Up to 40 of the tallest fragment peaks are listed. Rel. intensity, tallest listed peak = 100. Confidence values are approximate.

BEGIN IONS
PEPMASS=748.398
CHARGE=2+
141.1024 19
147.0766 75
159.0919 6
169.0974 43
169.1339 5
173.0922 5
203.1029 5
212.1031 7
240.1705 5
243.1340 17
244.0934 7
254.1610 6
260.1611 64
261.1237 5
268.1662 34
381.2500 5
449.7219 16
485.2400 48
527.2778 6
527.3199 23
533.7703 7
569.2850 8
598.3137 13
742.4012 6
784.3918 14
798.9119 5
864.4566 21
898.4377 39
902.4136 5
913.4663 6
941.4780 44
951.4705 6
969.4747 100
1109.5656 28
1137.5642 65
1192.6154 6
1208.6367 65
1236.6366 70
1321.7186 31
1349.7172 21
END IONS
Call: RPC[+57.0215]LAWNAPAVLQ
Probability: 0.99
Matched intensity: 91% | Bonds covered: 10 of 12 | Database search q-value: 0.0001 | From protein: Urokinase-type plasminogen activator (Plau, P06869) | Position in protein: 90-102 | Protein's organism: Mus musculus | Order not fixed by the main ion series: R1-P2, C3-L4
Peak annotations:
141.1024,internal-AP-CO
147.0766,y1
159.0919,W immonium
169.0974,internal-AP
243.1340,y2-NH3
254.1610,b2
260.1611,y2
268.1662,internal-PAV
381.2500,internal-PAVL
449.7219,b7++
485.2400,b8++
527.2778,b4
527.3199,y5
533.7703,b9++
569.2850,b10++
598.3137,b5
784.3918,b6
898.4377,b7
941.4780,a8
951.4705,b8-H2O
969.4747,b8
1109.5656,a10
1137.5642,b10
1208.6367,a11
1236.6366,b11
1321.7186,a12
1349.7172,b12

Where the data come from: Digestion: none; peptides measured without protease treatment. Spectra from Q Exactive.